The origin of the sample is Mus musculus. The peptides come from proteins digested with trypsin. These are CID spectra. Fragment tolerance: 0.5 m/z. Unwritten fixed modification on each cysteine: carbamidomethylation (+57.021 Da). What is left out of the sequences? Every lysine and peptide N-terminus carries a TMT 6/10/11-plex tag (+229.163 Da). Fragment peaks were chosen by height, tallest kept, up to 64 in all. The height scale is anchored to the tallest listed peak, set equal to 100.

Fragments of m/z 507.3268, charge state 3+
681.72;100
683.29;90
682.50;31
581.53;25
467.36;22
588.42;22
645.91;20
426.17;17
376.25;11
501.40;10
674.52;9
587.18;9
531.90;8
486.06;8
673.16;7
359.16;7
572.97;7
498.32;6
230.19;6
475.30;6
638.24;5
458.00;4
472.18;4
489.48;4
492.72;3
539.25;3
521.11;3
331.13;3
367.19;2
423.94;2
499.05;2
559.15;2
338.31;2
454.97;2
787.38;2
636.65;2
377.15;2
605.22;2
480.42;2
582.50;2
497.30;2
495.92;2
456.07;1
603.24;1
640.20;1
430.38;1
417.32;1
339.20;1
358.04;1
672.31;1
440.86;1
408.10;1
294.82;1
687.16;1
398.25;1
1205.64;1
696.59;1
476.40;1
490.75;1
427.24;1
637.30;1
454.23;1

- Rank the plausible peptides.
  EVESLKK (prob. 99%)

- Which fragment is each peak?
  y6 2+ = 581.53 | y4 2+ = 467.36 | y1 = 376.25 | precursor-H2O 3+ = 501.40 | b4 = 674.52 | b3 = 587.18 | y5 2+ = 531.90 | a1 = 331.13 | y2 2+ = 367.19 | y3 2+ = 423.94 | y1 13C = 377.15